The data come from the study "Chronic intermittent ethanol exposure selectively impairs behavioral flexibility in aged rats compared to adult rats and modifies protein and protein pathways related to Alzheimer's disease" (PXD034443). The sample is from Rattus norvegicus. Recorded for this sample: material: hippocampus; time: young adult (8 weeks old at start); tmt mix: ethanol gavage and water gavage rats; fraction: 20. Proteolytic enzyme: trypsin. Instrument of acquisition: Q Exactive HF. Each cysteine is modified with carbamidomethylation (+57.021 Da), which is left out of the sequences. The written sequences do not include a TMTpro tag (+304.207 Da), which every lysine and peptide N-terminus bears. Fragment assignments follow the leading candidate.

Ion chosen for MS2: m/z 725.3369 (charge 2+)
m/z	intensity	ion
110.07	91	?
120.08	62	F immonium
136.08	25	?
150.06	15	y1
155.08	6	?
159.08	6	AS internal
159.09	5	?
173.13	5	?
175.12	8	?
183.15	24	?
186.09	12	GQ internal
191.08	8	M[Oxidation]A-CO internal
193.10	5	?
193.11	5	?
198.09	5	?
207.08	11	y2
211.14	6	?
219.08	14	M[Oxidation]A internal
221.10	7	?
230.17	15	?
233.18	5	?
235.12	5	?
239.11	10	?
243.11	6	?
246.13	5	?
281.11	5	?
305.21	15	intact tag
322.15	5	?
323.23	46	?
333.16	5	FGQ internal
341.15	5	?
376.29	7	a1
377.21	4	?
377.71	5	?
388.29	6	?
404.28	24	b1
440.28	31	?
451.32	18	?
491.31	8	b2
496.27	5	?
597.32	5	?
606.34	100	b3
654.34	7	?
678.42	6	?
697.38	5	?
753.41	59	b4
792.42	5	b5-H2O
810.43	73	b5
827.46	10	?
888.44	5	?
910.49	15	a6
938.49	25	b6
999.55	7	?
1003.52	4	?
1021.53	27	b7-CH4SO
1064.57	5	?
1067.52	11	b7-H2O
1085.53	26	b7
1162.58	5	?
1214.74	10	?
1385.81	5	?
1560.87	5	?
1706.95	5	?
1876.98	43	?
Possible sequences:
- VSDFGQM[Oxidation]ASGM, 0.99
Calculated monoisotopic mass: 1448.6600 Da | Bonds covered: 9 of 10 | Species: Rattus norvegicus | Peptide ends: one end was not made by the enzyme